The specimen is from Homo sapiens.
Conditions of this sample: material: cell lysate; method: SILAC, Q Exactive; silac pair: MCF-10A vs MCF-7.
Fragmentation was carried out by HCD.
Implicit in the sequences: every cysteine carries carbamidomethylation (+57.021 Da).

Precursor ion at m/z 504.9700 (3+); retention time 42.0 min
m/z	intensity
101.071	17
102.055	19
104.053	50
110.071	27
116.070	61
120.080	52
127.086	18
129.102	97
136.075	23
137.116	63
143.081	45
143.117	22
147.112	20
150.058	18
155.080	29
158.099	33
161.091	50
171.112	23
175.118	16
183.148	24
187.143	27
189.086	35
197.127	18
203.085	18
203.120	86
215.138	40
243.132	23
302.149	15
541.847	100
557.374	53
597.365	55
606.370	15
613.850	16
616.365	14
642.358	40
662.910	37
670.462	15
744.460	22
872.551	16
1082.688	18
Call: STIEPLKKLENLK - 0.99
Formula: C68H121N17O21; Calculated monoisotopic mass: 1511.8923 Da; Precursor mass error: -2.7 ppm; Matched intensity: 36%; Backbone bonds with an ion: 7 of 12; Protein match: Acidic leucine-rich nuclear phosphoprotein 32 family member A (ANP32A, P39687); Organism: Homo sapiens; Stretches of unproven order: S1-T2, P5-L6, L9-L12
Marked peaks:
- 102.055: imm. E
- 129.102: y1-H2O
- 147.112: y1
- 161.091: a2
- 189.086: b2
- 541.847: y9(2+)
- 597.365: y10-H2O(2+)
- 606.370: y10(2+)
- 616.365: y5
- 662.910: y11(2+)
- 744.460: y6
- 872.551: y7
- 1082.688: y9